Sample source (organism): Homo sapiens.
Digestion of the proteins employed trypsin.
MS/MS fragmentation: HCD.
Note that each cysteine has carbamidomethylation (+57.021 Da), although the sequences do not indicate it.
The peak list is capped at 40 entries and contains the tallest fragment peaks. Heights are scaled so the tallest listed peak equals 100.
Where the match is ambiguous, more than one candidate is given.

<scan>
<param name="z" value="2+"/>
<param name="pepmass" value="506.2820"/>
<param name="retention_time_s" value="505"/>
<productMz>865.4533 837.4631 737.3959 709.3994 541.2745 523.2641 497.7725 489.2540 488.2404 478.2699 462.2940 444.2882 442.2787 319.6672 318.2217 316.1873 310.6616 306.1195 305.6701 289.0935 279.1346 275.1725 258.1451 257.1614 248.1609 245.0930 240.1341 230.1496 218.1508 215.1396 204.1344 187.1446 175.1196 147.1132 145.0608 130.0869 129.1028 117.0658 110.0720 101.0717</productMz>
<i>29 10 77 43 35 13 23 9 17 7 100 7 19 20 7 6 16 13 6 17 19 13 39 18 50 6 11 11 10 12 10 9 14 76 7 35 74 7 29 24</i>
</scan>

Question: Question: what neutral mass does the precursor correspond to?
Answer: The m/z less the proton mass (1.00728), all multiplied by 2, is 1010.549 Da.

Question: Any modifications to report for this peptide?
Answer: None to report.

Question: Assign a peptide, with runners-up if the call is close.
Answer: RPEASPVQK - confident

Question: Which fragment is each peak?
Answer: 147.1132 y1+ +K; 275.1725 y2+ +Q; 541.2745 b5+; 319.6672 b6++ +P; 737.3959 b7+ +V; 865.4533 b8+ +Q; 129.1028 y1-H2O+; 130.0869 y1-NH3+; 257.1614 y2-H2O+; 258.1451 y2-NH3+; 523.2641 b5-H2O+; 310.6616 b6-H2O++; 709.3994 a7+; 837.4631 a8+; 497.7725 parent-NH3++; 101.0717 imm Q

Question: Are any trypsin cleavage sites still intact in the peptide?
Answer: Zero.

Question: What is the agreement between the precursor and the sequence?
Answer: The computed m/z is 506.2827; the error is therefore -1.4 ppm.